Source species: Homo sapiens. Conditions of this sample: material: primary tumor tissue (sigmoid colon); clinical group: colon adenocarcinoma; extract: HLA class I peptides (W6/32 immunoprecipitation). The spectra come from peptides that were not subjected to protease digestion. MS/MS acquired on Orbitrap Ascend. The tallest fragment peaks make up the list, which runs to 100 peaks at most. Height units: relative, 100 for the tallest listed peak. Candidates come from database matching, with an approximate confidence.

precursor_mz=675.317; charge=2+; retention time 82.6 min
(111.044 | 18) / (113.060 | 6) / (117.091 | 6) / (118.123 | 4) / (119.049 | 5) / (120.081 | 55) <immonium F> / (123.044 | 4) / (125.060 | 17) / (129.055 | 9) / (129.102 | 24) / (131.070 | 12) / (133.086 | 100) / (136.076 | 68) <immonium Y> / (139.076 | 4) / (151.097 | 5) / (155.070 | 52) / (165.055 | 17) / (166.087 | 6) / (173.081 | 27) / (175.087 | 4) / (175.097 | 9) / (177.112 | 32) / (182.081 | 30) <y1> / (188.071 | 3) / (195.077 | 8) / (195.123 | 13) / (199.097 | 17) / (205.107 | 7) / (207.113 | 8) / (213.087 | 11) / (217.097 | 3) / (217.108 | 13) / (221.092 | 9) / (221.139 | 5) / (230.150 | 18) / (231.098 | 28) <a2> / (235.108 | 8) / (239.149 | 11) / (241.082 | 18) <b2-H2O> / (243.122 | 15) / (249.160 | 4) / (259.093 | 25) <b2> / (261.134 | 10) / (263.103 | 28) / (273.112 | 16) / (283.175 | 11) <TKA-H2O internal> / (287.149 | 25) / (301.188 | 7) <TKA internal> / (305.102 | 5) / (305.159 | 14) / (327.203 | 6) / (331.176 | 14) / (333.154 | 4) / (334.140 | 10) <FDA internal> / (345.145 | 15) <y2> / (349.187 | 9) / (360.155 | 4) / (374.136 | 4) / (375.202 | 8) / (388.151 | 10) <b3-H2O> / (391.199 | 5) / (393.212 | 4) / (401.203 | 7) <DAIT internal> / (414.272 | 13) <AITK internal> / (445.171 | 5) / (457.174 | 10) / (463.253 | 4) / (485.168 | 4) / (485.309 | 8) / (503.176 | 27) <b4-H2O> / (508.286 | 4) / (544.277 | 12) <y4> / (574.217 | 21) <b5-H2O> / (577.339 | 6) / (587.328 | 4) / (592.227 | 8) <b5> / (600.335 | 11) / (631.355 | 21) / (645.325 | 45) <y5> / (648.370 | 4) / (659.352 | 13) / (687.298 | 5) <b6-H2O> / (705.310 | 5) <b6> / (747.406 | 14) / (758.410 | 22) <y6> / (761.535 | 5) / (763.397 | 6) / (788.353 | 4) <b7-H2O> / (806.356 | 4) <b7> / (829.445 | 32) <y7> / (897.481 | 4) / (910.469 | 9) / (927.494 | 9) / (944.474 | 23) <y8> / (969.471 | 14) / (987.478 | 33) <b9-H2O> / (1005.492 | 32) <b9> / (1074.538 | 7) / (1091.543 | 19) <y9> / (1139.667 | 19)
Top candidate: EEFDAITKAYY - 99%
PTMs: none
Share of listed intensity explained: 41%
Backbone bonds with an ion: 8 of 10
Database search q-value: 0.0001
From protein: Ras-related protein Rab-23 (RAB23, Q9ULC3)
Species: Homo sapiens
Order not fixed by the main ion series: K8-A9